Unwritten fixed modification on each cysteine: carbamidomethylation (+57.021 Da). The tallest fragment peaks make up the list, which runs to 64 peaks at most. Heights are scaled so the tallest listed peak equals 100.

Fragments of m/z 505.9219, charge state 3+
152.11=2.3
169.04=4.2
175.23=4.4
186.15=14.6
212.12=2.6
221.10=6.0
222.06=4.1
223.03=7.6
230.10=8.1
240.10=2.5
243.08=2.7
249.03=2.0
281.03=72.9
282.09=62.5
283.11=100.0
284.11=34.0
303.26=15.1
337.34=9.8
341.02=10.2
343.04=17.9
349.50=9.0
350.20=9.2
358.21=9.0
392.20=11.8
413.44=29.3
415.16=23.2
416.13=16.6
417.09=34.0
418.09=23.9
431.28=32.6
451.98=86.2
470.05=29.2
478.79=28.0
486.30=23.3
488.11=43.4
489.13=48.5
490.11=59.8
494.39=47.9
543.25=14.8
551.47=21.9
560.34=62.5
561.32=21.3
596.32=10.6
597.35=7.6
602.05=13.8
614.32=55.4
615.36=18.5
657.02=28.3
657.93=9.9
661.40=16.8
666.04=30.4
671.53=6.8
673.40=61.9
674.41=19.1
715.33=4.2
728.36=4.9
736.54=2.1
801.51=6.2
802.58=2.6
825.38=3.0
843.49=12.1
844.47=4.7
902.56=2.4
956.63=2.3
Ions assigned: {"y7²⁺": 451.98, "y4": 560.34, "y5": 673.40, "b6": 614.32, "y3": 431.28, "y11²⁺": 666.04, "b8-H2O²⁺": 413.44, "y11-H2O²⁺": 657.02, "b9²⁺": 478.79, "b5": 486.30, "b4": 415.16, "y9²⁺": 551.47, "y4 13C": 561.32, "y5 13C": 674.41, "b6 13C": 615.36, "y2": 303.26, "b10²⁺ or y4-NH3": 543.25, "b2": 186.15, "y10²⁺": 602.05, "b8": 843.49, "y6-H2O²⁺": 392.20, "b6-H2O": 596.32, "y5²⁺": 337.34, "b7²⁺": 358.21, "b12²⁺": 671.53, "y6": 801.51, "b8 13C": 844.47, "y1": 175.23, "b2-NH3": 169.04, "b7": 715.33, "b8-H2O": 825.38, "y6 13C": 802.58, "y7": 902.56, "b9": 956.63, "y2²⁺": 152.11}
Leading candidate: GQQTAQTQLEQQR
How sure: 99%
Modified residues: none | Chemical formula: C60H102N22O24 | Cleavages seen: 11 of 12 | Source protein: SWI/SNF chromatin-remodeling complex subunit SNF5 (SNF5, P18480)

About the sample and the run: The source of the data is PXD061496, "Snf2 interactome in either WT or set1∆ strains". Species of origin: Saccharomyces cerevisiae. Sample conditions: material: Snf2-GFP affinity purification; extract: GFP nanobody pull-down, in-gel trypsin digest. Digestion: trypsin. Recorded on Orbitrap Fusion. The fragment scans are low resolution (about ±0.5 m/z).